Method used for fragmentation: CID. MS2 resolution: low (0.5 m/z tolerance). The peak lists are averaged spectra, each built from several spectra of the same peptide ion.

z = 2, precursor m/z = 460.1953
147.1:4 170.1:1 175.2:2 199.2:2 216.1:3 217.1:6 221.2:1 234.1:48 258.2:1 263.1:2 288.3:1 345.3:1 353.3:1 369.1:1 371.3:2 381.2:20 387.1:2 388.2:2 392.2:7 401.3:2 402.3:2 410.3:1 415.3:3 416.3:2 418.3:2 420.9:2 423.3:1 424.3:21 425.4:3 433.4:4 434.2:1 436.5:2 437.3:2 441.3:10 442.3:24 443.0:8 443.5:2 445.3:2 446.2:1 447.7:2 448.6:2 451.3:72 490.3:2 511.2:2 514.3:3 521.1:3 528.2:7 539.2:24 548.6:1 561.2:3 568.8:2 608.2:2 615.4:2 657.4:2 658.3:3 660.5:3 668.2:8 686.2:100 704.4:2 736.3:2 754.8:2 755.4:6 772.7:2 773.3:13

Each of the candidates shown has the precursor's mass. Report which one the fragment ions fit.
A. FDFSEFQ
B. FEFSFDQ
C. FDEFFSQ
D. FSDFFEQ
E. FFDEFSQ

Choice C (FDEFFSQ).

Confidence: 99%
Ion assignments:
- 147.1: y1
- 216.1: y2-H2O
- 217.1: y2-NH3
- 234.1: y2
- 263.1: b2
- 381.2: y3
- 392.2: b3
- 451.3: parent-H2O++
- 521.1: b4-H2O
- 528.2: y4
- 539.2: b4
- 658.3: a5
- 668.2: b5-H2O
- 686.2: b5
- 773.3: b6